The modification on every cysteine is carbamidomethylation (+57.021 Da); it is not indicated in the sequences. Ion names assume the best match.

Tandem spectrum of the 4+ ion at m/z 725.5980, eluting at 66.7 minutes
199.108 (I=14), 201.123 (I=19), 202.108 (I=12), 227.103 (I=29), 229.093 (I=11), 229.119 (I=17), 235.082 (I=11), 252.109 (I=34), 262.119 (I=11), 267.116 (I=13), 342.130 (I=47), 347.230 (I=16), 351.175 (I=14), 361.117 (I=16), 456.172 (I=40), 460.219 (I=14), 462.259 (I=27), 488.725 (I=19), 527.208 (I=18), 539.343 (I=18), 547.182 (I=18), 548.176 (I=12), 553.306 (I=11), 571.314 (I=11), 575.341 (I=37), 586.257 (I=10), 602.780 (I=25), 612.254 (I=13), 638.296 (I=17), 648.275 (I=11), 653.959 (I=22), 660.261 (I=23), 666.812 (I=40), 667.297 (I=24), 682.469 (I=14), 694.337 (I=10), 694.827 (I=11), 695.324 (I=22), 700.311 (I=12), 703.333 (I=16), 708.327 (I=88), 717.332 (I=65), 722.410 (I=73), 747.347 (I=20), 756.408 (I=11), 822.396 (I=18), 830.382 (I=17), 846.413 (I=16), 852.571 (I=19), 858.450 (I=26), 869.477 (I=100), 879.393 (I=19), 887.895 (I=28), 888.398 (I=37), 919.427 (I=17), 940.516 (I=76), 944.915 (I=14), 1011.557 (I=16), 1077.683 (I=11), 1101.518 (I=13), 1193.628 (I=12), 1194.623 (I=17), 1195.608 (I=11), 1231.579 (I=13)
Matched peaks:
- y(3) +TVK, 347.230
- y(4) +D, 462.259
- y(5) +I, 575.341
- y(6) +F, 722.410
- y(7) +F, 869.477
- y(8) +A, 940.516
- y(9) +A, 1011.557
- b(2) +NH, 252.109
- b(3) +V, 351.175
- b(5) +M(+15.99)N, 612.254
- b(8) +LGH, 919.427
- b(8)++, 460.219
- b(9)++ +G, 488.725
- b(11)++ +ID, 602.780
- b(12)++ +A, 638.296
- b(13)++ +G, 666.812
- b(14)++ +T, 717.332
- b(16)++ +PE, 830.382
- b(17)++ +D, 887.895
- b(18)++ +N, 944.915
- b(19)+++ +A, 653.959
- b(2)-NH3, 235.082
- TP internal, 199.108
- TV internal, 201.123
- PE internal, 227.103
- ID internal, 229.119
- PED internal, 342.130
- PEDN internal, 456.172
- PEDNA internal, 527.208
- b(17)++ isotope, 888.398
Call: NHVM(+15.99)NLGHGIDAGTPEDNAAFFIDTVK
Est. probability: 0.99
Mods: oxidation on M4; Precursor mass error: +0.8 ppm; Matched intensity: 61%; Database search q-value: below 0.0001; From protein: Uroporphyrinogen decarboxylase (UROD2, D8LH56); Residues: 392-418; Species: Ectocarpus siliculosus; Measured neutral mass: 2898.363 Da; Residues whose order the peaks leave open: N1-H2, M4-N5, L6-H8, I10-D11, P15-E16, T25-K27

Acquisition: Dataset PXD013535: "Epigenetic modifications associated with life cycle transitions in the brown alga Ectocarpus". The sample comes from Ectocarpus siliculosus. Conditions of this sample: strain: Ec32; material: histones from isolated nuclei; extract: acid-extracted histones, SDS-PAGE gel band, protease digest. The protein sample was treated with trypsin for digestion. Precursors were fragmented using HCD; instrument: Q Exactive HF-X.